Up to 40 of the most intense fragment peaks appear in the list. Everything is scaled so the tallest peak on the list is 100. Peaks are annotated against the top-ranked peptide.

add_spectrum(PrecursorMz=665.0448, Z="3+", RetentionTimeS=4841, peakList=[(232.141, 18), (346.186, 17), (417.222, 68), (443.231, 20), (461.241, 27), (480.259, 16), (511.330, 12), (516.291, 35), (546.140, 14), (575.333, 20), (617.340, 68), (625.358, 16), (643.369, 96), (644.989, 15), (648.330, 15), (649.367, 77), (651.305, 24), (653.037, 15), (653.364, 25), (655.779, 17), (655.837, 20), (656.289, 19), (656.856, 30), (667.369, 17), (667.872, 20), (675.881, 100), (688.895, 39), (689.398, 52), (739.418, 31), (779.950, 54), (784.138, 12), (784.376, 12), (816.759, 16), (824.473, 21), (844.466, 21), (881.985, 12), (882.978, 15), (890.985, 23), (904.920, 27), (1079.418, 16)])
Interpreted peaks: y13++ (675.881) | b6 (643.369) | y6 (617.340) | y4 (417.222) | y5 (516.291) | y17++ (890.985) | y8 (844.466) | y13-NH3++ isotope (667.872) | y2 (232.141) | y13-NH3++ (667.369) | y3 (346.186) | b6-H2O (625.358) | y17-H2O++ (881.985)
Call: LVTTDLPPQLANLTVANGR
Match confidence: 0.90
Competing matches: -
Modified residues: none | Formula: C87H149N25O28 | Error: +6.1 ppm | Explained intensity: 44% | Bonds covered: 8 of 18 | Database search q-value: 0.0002 | From protein: Mediator of RNA polymerase II transcription subunit 14 (Med14, A2ABV5) | Location: 209-227 | Measured neutral mass: 1992.113 Da | Order not shown by the fragments: L1-V2, T3-L6, P7-A11, N12-L13, G18-R19

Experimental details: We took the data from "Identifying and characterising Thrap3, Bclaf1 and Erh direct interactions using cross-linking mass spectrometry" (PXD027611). Sample source (organism): Mus musculus. Sample conditions: strain: mouse embryonic stem cells; material: nuclear extract; treatment: DSSO cross-linking; extract: anti-ARID1A immunoprecipitation, high-pH reversed-phase fractionated. Cleaved with trypsin. Measured on Orbitrap Fusion Lumos (CID).